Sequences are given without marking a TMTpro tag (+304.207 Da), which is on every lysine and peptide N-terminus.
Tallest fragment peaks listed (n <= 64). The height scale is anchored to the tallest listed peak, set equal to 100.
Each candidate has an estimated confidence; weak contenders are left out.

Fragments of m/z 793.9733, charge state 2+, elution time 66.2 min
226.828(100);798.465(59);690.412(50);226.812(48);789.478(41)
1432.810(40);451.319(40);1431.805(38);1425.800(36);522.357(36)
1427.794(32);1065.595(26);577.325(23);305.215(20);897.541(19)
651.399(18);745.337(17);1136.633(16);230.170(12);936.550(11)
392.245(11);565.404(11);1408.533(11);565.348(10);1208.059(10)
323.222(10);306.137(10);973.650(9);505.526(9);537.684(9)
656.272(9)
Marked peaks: whole tag = 305.215, b1 = 392.245, y1 = 451.319, y2 = 522.357, b3 = 577.325, y3 = 651.399, b4 = 690.412, b5 = 789.478, y4 = 798.465, y5 = 897.541, b6 = 936.550, b7 = 1065.595, b8 = 1136.633
Possible sequences:
* SNALVFEAK, 99%
PTMs: only the fixed ones | Chemical formula: C60[13C]14H121N13[15N]4O20 | Calculated monoisotopic mass: 1585.9325 Da | Precursor error: -0.3 ppm | Cleavages seen: 7 of 8 | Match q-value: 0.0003 | Observed mass: 1585.932 Da | Order taken from the database: N2-A3

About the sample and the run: Digestion was done with trypsin. MS used: Orbitrap Fusion Lumos.